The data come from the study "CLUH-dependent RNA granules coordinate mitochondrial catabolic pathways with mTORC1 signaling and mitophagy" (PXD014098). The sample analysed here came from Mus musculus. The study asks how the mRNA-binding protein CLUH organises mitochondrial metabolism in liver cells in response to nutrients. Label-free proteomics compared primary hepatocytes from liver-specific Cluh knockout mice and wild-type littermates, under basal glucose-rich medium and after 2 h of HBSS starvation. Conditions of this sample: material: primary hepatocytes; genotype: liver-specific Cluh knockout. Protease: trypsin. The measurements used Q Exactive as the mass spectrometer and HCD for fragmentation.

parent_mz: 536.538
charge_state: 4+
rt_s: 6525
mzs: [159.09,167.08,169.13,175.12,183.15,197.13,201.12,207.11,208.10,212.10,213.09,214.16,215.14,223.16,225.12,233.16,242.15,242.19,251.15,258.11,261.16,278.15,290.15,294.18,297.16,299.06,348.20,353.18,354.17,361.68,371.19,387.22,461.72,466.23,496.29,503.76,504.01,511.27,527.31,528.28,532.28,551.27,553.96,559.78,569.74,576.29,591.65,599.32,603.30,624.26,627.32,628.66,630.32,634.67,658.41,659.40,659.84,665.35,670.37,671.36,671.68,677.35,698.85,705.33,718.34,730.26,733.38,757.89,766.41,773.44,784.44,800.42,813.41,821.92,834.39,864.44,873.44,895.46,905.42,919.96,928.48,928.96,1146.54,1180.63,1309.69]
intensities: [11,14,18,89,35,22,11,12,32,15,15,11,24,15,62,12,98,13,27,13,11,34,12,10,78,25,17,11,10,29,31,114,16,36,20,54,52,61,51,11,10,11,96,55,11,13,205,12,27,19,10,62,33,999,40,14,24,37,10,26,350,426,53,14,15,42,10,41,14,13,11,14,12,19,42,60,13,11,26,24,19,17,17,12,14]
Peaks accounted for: y1 (175.12); y2 (290.15); y4(2+) (297.16); y5(2+) (361.68); y7(2+) (461.72); y9(2+) (559.78); y10(2+) (603.30); y11(2+) (659.84); y13(2+) (766.41); y13(3+) (511.27); y14(3+) (553.96); y15(3+) (591.65); y16(3+) (634.67); y17(3+) (677.35); b2 (242.15); b3 (371.19); y4-NH3 (576.29); y5-NH3 (705.33); y7-NH3 (905.42); y9-NH3(2+) (551.27); y13-NH3(2+) (757.89); y14-NH3(2+) (821.92); b2-NH3 (225.12); b3-H2O (353.18); b3-NH3 (354.17); a2 (214.16); precursor-NH3(4+) (532.28); PV-CO internal (169.13); PV internal (197.13); LS internal (201.12); QE internal (258.11)
Assignment: LQELQGRLSPVAEEFRDR
Confidence in the match: near certain
Mods: none
Chemical formula: C92H151N29O30
Monoisotopic mass: 2142.1182 Da
Intensity explained: 60%
Bonds covered: 13 of 17
Species: Mus musculus
Measured neutral mass: 2142.123 Da